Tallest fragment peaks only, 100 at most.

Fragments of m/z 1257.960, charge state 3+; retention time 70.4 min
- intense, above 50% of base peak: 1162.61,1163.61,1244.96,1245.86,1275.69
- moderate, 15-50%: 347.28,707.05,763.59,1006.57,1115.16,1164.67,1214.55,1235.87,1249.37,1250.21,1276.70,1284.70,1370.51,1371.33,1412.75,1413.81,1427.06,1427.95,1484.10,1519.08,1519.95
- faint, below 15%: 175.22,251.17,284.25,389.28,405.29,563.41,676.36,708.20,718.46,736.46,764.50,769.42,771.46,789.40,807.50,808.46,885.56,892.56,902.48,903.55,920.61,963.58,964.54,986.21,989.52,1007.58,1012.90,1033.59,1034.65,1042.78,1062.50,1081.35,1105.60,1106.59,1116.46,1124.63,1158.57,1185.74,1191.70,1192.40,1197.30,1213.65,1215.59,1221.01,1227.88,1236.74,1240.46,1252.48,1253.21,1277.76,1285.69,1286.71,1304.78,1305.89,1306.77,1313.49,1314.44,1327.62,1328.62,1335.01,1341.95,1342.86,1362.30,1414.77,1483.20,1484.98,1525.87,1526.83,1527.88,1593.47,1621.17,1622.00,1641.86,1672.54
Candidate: LSTETGFALLGGHPC(cam)FLTTQDIHLGVNESLTDTAR
ID confidence: very strong
Chemical formula: C164H259N45O55S
Calculated monoisotopic mass: 3770.8574 Da
Intensity explained: 62%
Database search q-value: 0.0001
Protein match: Ornithine transcarbamylase, mitochondrial (OTC, P00480)
Location: 95-129
Organism: Homo sapiens
Fragment assignments: y1 175.22 | y3 347.28 | y5 563.41 | y6 676.36 | y9 1006.57 | y10 1105.60 | y11 1162.61 | y12 1275.69 | y13 1412.75 | y13++ 707.05 | y14 1525.87 | y18++ 986.21 | y19++ 1042.78 | y20++ 1116.46 | y22++ 1244.96 | y23++ 1313.49 | y24++ 1341.95 | y25++ 1370.51 | y26++ 1427.06 | y27++ 1483.20 | y28++ 1519.08 | y28+++ 1012.90 | y30++ 1621.17 | b7 736.46 | b8 807.50 | b9 920.61 | b10 1033.59 | b13 1284.70 | b15++ 771.46 | b23++ 1249.37 | y22-H2O++ 1235.87 | b3-H2O 284.25 | b7-H2O 718.46 | b8-H2O 789.40 | b9-H2O 902.48 | b21-H2O++ 1115.16 | y14++ or y7 763.59 | y8 or a9 892.56 | y9-NH3 or y27+++ 989.52 | b8 iso1 808.46 | b9-H2O iso1 903.55 | y9 iso1 1007.58 | y10 iso1 1106.59 | y11 iso1 1163.61 | y12 iso1 1276.70 | b13 iso1 1285.69 | y13 iso1 1413.81 | y14 iso1 1526.83

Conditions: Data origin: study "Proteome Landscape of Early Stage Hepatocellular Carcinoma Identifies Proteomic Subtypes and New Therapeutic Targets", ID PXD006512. The sample was prepared from Homo sapiens. Enzymatic digestion was performed using trypsin. MS2 spectra: HCD, acquired on Orbitrap Fusion. Fragments were measured at unit resolution, so match them within 0.5 m/z.